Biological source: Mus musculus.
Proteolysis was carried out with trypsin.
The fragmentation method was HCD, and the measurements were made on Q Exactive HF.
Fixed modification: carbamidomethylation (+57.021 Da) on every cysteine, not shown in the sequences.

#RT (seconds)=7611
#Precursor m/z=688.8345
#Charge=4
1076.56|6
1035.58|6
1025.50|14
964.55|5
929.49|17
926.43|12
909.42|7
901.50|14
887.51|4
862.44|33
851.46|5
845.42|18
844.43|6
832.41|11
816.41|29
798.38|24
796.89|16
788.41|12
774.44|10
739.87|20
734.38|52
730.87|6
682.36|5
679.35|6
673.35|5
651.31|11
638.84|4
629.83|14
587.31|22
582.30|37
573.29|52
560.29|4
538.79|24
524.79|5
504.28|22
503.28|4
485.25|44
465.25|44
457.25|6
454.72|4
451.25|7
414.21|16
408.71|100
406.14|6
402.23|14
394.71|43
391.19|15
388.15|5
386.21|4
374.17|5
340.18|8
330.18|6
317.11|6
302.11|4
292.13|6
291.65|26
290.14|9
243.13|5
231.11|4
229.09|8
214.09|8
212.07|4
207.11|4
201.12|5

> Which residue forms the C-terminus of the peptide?
R, that is, arginine.

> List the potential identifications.
RQEAPPHIFSISDNAYQFM[Oxidation]LTDR
Estimated confidence: high, 99%

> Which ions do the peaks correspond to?
201.12 -> int(SI) | 243.13 -> b(4)++ | 290.14 -> y(2)+ | 291.65 -> b(5)++ | 317.11 -> int(SDN) | 340.18 -> b(6)++ | 374.17 -> y(3)-NH3+ | 386.21 -> a(3)+ | 388.15 -> int(SDNA) | 391.19 -> y(3)+ | 408.71 -> b(7)++ | 414.21 -> b(3)+ | 454.72 -> y(7)-H2O++ | 457.25 -> a(4)+ | 465.25 -> b(8)++ | 485.25 -> b(4)+ | 504.28 -> y(4)+ | 538.79 -> b(9)++ | 573.29 -> b(10)-H2O++ | 582.30 -> b(5)+ | 587.31 -> y(5)-CH4SO+ | 629.83 -> b(11)-H2O++ | 638.84 -> b(11)++ | 651.31 -> y(5)+ | 673.35 -> b(12)-H2O++ | 679.35 -> b(6)+ | 682.36 -> b(12)++ | 730.87 -> b(13)-H2O++ | 734.38 -> y(6)-CH4SO+ | 739.87 -> b(13)++ | 796.89 -> b(14)++ | 798.38 -> y(6)+ | 816.41 -> b(7)+ | 832.41 -> b(15)++ | 862.44 -> y(7)-CH4SO+ | 901.50 -> a(8)+ | 909.42 -> y(7)-NH3+ | 926.43 -> y(7)+ | 929.49 -> b(8)+ | 1025.50 -> y(8)-CH4SO+ | 1076.56 -> b(9)+

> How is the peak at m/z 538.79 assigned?
m/z 538.79 represents b(9)++, namely the first 9 residues (RQEAPPHIF), charge 2+.